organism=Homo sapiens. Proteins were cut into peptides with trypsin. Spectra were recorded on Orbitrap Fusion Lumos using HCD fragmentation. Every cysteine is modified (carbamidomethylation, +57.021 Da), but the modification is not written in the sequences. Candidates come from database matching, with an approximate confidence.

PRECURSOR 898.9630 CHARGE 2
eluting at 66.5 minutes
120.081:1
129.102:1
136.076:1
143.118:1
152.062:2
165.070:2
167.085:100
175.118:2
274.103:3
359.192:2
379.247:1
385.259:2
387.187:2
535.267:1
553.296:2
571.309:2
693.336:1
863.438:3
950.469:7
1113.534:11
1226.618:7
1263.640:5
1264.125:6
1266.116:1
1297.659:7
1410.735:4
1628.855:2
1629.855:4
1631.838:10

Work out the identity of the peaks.
Y immonium	136.08
y1	175.12
b3	274.10
a4	359.19
b4	387.19
y4	535.27
b6-H2O	553.30
b6	571.31
y6	693.34
y8	863.44
y9	950.47
y10	1113.53
y11	1226.62
y12	1297.66
y13	1410.74

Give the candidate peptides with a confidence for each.
1. TDGILALYSGLSASLCR [almost certain]

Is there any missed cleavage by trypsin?
It has none.

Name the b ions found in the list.
b3, b4 and b6.

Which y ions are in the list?
y1, y4, y6, y8, y9, y10, y11, y12 and y13.